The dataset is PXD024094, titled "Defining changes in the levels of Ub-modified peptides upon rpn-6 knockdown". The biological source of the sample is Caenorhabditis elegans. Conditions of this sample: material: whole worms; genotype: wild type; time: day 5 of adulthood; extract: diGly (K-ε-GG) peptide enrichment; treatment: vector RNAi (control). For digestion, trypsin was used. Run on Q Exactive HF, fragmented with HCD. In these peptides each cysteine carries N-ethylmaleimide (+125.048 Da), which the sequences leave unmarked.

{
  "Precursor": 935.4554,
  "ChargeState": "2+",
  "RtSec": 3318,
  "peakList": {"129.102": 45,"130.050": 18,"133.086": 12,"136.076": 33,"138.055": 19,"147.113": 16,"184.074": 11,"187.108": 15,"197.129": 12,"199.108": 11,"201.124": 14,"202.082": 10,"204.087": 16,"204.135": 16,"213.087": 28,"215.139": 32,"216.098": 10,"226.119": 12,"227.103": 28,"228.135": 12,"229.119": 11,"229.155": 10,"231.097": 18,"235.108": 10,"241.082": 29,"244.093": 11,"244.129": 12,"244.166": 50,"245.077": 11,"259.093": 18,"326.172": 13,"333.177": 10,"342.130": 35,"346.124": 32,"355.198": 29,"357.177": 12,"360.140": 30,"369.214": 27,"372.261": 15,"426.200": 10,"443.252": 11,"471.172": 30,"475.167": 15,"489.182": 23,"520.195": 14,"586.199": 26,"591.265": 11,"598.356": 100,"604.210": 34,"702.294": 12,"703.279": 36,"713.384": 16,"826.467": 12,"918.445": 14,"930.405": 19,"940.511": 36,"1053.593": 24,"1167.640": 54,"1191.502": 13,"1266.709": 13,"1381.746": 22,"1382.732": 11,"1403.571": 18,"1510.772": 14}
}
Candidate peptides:
1) (+42.01)-SETEDVNLNLDPEKPK | 99%
Modifications: acetylation on the N-terminus
Intensity explained: 70%
Source protein: CRE-UNC-96 protein (unc-96, H2KZR3)
Residues: 2-17
Peaks accounted for:
ion	m/z
y1-H2O	129.102
b1	130.050
y1	147.113
PE-CO internal	199.108
LD-CO internal	201.124
DP internal	213.087
PE internal	227.103
NL internal	228.135
LD internal	229.119
a2	231.097
b2-H2O	241.082
y2	244.166
ED internal	245.077
b2	259.093
LDP internal	326.172
b3-H2O	342.130
TED internal	346.124
PEK internal	355.198
b3	360.140
y3	372.261
b4-H2O	471.172
ETED internal	475.167
b4	489.182
b5-H2O	586.199
y5	598.356
b5	604.210
b6	703.279
y6	713.384
y7	826.467
b8	930.405
y8	940.511
y9	1053.593
y10	1167.640
y11	1266.709
y12	1381.746
y13	1510.772